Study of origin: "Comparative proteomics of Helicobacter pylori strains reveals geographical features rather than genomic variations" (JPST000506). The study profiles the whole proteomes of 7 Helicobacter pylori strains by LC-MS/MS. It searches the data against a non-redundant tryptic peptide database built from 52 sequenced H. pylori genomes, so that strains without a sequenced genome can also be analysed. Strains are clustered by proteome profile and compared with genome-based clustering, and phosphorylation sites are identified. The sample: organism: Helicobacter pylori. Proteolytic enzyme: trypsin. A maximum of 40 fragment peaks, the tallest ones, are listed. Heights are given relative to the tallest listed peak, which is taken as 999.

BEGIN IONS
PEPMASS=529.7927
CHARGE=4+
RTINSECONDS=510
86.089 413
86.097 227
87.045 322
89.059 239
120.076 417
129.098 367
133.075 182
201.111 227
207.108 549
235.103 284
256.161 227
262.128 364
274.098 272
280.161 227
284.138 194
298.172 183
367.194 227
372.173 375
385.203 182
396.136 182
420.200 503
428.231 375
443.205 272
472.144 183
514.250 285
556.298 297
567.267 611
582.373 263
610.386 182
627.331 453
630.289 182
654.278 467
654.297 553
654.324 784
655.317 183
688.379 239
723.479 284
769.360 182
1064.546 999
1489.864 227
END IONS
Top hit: AALEEILALKPSLLSFSADK [60%]; AALEEILALKPSLISFSADK [30%]
Interpreted peaks under the best match: 420.200 (y4), 567.267 (y5), 284.138 (y5²⁺), 654.297 (y6), 1064.546 (y10), 1489.864 (y14), 256.161 (b3), 385.203 (b4), 514.250 (b5), 627.331 (b6), 367.194 (b4-H2O), 274.098 (int SAD), 280.161 (int PSL-H2O), 298.172 (int PSL), 372.173 (int LEE), 443.205 (int ALEE), 86.097 (immonium L/I), 120.076 (immonium F)